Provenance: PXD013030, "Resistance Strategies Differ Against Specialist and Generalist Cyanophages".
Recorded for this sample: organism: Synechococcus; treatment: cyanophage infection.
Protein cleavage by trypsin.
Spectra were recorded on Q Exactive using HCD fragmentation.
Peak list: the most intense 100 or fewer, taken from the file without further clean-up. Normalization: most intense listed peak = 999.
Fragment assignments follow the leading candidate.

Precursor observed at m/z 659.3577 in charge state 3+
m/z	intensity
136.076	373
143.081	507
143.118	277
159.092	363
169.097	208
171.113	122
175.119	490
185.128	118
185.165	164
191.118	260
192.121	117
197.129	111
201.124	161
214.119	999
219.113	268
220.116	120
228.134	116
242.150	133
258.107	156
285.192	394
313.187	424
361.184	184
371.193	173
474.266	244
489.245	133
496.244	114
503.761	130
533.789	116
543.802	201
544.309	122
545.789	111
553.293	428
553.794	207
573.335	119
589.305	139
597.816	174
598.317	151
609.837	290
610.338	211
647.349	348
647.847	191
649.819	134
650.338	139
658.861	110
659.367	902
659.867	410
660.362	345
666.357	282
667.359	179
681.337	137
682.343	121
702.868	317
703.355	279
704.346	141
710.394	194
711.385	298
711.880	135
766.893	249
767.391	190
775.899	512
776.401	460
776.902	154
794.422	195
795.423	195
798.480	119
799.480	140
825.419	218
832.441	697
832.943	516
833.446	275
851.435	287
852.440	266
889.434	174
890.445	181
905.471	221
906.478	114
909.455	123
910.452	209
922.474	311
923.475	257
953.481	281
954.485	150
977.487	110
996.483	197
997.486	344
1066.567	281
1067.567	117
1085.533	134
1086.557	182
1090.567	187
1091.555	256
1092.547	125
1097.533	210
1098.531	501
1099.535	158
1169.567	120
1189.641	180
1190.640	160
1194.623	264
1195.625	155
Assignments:
175.119 y1
361.184 y3
474.266 y4
573.335 y5
710.394 y6
825.419 y7
953.481 y8
1066.567 y9
533.789 y9^2
1194.623 y10
597.816 y10^2
647.349 y11^2
711.385 y12^2
775.899 y13^2
832.441 y14^2
143.081 b2
214.119 b3
313.187 b4
589.305 y10-NH3^2
702.868 y12-NH3^2
766.893 y13-H2O^2
285.192 a4
242.150 int AAV
371.193 int IEQ
598.317 y10^2+i
647.847 y11^2+i
711.880 y12^2+i
767.391 y13-H2O^2+i
776.401 y13^2+i
776.902 y13^2+2i
832.943 y14^2+i
833.446 y14^2+2i
954.485 y8+i
1067.567 y9+i
1195.625 y10+i
Possible identities:
1. AAAVIEQVQLQDHVLADR	very high, 99%
Formula: C85H142N26O28; Monoisotopic mass: 1975.0487 Da; Mass error: +1.3 ppm; Share of listed intensity explained: 43%; Precursor neutral mass: 1975.051 Da; Order taken from the database: A16-D17